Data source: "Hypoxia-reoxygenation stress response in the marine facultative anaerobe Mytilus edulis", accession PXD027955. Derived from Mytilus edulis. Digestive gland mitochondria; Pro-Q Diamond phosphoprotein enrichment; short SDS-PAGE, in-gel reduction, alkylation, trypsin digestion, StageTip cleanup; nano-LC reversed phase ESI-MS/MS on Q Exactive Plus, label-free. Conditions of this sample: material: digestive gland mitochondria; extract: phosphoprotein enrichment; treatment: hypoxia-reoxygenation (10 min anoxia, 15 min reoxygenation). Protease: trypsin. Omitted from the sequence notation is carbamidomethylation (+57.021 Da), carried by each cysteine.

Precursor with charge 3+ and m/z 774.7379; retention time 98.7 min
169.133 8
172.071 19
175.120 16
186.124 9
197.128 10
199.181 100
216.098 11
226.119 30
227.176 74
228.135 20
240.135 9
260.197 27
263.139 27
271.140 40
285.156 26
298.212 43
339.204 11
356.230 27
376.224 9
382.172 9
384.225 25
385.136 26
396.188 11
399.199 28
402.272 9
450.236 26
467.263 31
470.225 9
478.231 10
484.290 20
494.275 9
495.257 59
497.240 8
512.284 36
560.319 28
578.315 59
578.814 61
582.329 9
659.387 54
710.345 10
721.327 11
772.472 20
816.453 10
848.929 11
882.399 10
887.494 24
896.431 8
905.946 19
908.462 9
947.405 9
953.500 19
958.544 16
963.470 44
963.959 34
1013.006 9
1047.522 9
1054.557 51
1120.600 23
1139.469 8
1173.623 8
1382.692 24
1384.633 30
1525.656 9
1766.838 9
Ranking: {"LIAVN[+0.9840]NSNLDNVTHEDAVAALK": "85%", "LIAVNN[+0.9840]SNLDNVTHEDAVAALK": "10%"}
The site of the modification is ambiguous.
Molecular formula: C99H164N28O36
Calculated monoisotopic mass: 2321.1863 Da
Precursor mass error: +2.4 ppm
Share of listed intensity explained: 30%
Backbone bonds with an ion: 11 of 21
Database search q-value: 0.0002
Protein match: DLG1 (MEDL_20733, A0A8S3RHZ5)
Observed mass: 2321.192 Da
Stretches of unproven order: S7-L9, D10-V12, E15-V18, L21-K22
Interpreted peaks (first sequence): a2+ 199.181; b2+ 227.176; y2+ 260.197; b3+ 298.212; y4+ 402.272; y8+ 816.453; y16++ 848.929; y17++ 905.946; y9+ 953.500; y18++ 963.470; y19++ 1013.006; y10+ 1054.557; y13+ 1382.692